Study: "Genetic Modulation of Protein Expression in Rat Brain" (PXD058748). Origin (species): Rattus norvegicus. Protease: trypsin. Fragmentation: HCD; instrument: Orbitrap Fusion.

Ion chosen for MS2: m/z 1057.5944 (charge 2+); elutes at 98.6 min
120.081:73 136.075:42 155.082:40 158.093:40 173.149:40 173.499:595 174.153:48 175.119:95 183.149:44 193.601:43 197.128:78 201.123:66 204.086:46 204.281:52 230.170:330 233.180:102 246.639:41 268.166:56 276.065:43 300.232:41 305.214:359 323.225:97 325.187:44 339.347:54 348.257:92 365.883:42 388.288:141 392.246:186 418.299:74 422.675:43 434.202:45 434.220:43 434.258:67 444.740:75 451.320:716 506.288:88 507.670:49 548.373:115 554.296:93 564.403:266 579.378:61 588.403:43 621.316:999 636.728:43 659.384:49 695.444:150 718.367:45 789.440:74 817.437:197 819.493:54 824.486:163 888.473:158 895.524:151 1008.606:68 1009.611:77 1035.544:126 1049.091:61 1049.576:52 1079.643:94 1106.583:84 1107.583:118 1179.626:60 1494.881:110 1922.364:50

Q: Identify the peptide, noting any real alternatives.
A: (tmtpro)-SNDPVAFALAEMLK(tmtpro), probability 99%

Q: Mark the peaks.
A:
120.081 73 F immonium
136.075 42 ?
155.082 40 ?
158.093 40 ?
173.149 40 ?
173.499 595 ?
174.153 48 ?
175.119 95 ?
183.149 44 ?
193.601 43 ?
197.128 78 internal PV
201.123 66 ?
204.086 46 ?
204.281 52 ?
230.170 330 ?
233.180 102 ?
246.639 41 ?
268.166 56 internal PVA
276.065 43 ?
300.232 41 ?
305.214 359 whole tag
323.225 97 ?
325.187 44 ?
339.347 54 ?
348.257 92 ?
365.883 42 ?
388.288 141 ?
392.246 186 b1
418.299 74 ?
422.675 43 ?
434.202 45 ?
434.220 43 ?
434.258 67 ?
444.740 75 ?
451.320 716 y1
506.288 88 b2
507.670 49 ?
548.373 115 ?
554.296 93 ?
564.403 266 y2
579.378 61 ?
588.403 43 ?
621.316 999 b3
636.728 43 ?
659.384 49 ?
695.444 150 y3
718.367 45 b4
789.440 74 a5
817.437 197 b5
819.493 54 ?
824.486 163 y4
888.473 158 b6
895.524 151 y5
1008.606 68 y6
1009.611 77 y6 iso1
1035.544 126 b7
1049.091 61 ?
1049.576 52 ?
1079.643 94 y7
1106.583 84 b8
1107.583 118 ?
1179.626 60 ?
1494.881 110 ?
1922.364 50 ?

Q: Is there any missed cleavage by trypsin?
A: No missed cleavages.